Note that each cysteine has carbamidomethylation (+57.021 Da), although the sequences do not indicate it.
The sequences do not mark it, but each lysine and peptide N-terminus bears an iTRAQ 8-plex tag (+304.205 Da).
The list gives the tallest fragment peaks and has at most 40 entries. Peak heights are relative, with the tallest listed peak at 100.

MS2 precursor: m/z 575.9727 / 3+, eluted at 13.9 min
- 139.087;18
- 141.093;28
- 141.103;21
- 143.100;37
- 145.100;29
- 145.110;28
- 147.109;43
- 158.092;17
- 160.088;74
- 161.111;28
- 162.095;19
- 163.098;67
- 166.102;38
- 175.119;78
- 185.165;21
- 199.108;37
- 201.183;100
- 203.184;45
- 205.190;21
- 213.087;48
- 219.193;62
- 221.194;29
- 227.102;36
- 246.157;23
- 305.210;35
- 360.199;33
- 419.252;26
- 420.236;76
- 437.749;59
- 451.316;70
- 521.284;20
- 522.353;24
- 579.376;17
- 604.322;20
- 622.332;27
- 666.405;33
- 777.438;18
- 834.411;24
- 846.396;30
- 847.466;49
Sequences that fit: {"N[Deamidated]TTPDPESGAK": 0.98}
PTMs: deamidation on N1
Formula: C59[13C]14H120N18[15N]2O27
Calculated mass: 1724.9042 Da
Precursor mass error: -4.6 ppm
Explained intensity: 28%
Bonds covered: 8 of 10
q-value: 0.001
Protein match: Photosystem I reaction center subunit III (psaF, B0JUV3)
Location: 46-56
Protein's organism: Microcystis aeruginosa
Measured neutral mass: 1724.896 Da
Assigned peaks: 451.316 y1; 522.353 y2; 579.376 y3; 666.405 y4; 420.236 b1; 521.284 b2; 622.332 b3; 834.411 b5; 777.438 y5-H2O; 437.749 y6-H2O^2; 604.322 b3-H2O; 305.210 tag ion

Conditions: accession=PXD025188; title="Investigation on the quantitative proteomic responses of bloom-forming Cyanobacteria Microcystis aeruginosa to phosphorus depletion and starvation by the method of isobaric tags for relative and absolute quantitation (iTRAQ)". The sample was taken from Microcystis aeruginosa. Recorded for this sample: strain: FACHB-905; material: cells; medium: BG-11 with varied phosphorus; time: 7 days; mixed conditions: phosphorus 5.4 mg/L (2 replicates), 0.054 mg/L (3 replicates), 0 mg/L (3 replicates); fraction: SCX fraction 6. enzyme=trypsin. Note that the data were acquired on Q Exactive HF with HCD fragmentation.